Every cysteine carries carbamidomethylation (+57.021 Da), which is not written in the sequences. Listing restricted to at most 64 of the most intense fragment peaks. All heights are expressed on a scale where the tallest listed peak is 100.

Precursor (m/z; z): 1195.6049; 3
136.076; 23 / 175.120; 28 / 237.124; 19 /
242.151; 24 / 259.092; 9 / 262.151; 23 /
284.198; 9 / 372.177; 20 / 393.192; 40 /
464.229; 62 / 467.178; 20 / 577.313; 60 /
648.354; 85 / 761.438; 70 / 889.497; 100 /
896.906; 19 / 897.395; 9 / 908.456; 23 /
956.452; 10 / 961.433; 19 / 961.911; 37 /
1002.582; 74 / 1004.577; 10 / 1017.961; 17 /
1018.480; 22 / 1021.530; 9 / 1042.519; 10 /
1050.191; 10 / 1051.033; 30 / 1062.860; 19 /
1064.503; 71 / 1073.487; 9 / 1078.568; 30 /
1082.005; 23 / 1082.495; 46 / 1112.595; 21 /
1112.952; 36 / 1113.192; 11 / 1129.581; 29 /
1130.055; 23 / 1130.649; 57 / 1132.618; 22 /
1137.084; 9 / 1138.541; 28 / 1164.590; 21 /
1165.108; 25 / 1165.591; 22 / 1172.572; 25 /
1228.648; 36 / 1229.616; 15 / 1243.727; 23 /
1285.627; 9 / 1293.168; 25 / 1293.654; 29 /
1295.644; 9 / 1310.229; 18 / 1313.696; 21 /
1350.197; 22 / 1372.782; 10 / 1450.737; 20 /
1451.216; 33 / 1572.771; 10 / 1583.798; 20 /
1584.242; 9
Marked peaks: y1 +R (175.12), y2 +S (262.15), y3 +M (393.19), y4 +A (464.23), y5 +L (577.31), y6 +A (648.35), y7 +L (761.44), y8 +Q (889.50), y9 +L (1002.58), y10 +Q (1130.65), y11 +L (1243.73), y12 +E (1372.78), y19 2+ (1051.03), y21 2+ +AR (1164.59), y22 2+ +Q (1228.65), y23 2+ +E (1293.17), b19 2+ (1042.52), int(LQ) (242.15), int(EE) (259.09), int(ELE) (372.18)
Rank 1: [+43.0058]-TSPRVSSELEQARPQTSGEEELQLQLALAMSR, 0.99
Chemical formula: C148H250N46O55S
Mass error: +0.8 ppm
Intensity explained: 47%
From protein: Epsin-2 (EPN2, O95208)
Species: Homo sapiens
Order not fixed by the main ion series: T1-L9, A12-R13, P14-E19

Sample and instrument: organism=Homo sapiens. Fragmentation was done with HCD.